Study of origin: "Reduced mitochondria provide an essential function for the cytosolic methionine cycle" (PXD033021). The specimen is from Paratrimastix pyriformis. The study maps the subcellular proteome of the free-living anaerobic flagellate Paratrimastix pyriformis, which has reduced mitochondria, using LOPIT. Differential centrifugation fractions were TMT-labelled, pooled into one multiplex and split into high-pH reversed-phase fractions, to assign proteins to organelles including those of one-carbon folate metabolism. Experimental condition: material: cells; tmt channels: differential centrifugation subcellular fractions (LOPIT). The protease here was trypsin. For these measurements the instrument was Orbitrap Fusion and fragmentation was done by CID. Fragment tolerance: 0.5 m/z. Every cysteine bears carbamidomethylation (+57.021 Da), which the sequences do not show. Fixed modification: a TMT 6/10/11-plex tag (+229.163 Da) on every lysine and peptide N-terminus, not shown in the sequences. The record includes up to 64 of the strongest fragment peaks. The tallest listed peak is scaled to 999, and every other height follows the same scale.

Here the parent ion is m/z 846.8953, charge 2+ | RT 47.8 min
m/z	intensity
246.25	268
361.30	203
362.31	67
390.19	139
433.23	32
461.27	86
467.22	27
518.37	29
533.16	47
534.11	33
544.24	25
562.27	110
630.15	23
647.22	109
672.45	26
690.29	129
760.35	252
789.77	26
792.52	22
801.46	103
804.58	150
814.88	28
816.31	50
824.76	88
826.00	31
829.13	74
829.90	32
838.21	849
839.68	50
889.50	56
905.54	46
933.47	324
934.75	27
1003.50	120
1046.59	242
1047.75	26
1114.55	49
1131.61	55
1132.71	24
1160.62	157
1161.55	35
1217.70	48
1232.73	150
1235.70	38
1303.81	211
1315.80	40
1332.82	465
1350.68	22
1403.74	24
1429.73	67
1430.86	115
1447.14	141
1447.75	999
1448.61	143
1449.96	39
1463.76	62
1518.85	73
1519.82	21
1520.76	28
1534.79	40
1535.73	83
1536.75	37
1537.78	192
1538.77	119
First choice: CATQNELNGDDAR
ID confidence: firm, 99%
Chemical formula: C63[13C]4H110N21[15N]O27S
Calculated monoisotopic mass: 1691.7736 Da
Share of listed intensity explained: 79%
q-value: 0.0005
Measured neutral mass: 1691.776 Da
Order taken from the database: none
Marked peaks: 246.25: y2; 361.30: y3; 390.19: b1; 433.23: a2; 461.27: b2; 533.16: y5; 544.24: b3-H2O; 562.27: b3; 647.22: y6; 672.45: b4-H2O; 690.29: b4; 760.35: y7; 804.58: b5; 838.21: precursor-H2O++; 889.50: y8; 905.54: a6; 933.47: b6; 1003.50: y9; 1046.59: b7; 1047.75: b7 M+1; 1114.55: y10-NH3; 1131.61: y10; 1160.62: b8; 1161.55: b8 M+1; 1217.70: b9; 1232.73: y11; 1303.81: y12; 1315.80: b10-NH3; 1332.82: b10; 1429.73: b11-H2O; 1430.86: b11-NH3; 1447.75: b11; 1448.61: b11 M+1; 1518.85: b12; 1519.82: b12 M+1